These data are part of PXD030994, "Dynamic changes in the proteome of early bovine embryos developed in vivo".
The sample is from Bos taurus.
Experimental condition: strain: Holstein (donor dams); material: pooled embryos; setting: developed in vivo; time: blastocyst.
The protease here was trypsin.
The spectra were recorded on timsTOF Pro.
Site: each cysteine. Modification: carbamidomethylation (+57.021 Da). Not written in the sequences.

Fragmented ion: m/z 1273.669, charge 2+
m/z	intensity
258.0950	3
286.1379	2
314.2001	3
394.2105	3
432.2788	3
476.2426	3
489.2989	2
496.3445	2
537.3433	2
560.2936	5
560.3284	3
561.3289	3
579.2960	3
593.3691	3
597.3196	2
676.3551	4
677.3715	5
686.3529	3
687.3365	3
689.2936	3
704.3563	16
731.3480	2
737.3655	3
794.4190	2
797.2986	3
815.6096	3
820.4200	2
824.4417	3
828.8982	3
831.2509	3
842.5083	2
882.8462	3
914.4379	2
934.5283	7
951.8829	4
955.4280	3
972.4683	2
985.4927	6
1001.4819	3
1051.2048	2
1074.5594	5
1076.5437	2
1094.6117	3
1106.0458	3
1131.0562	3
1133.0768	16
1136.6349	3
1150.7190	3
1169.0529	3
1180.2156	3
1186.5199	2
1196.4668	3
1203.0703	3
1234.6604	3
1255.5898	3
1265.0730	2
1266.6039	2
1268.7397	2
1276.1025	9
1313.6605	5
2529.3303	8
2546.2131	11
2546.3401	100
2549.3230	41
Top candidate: GVEITGFPEAQALGLEVFQAGTALK
Confidence: 0.90
Modified residues: none; Elemental formula: C116H184N28O36; Matched intensity: 39%; Species: Bos taurus; Stretches of unproven order: G1-E3, T5-F7, P8-A10, Q11-L13, G14-E16, V17-A20, T22-K25
Annotation: 286.1379 is b3, 432.2788 is y4, 489.2989 is y5, 686.3529 is b7-H2O, 704.3563 is b7, 934.5283 is y9, 1001.4819 is b10, 1074.5594 is y21^2+, 1313.6605 is b13, 2546.3401 is prec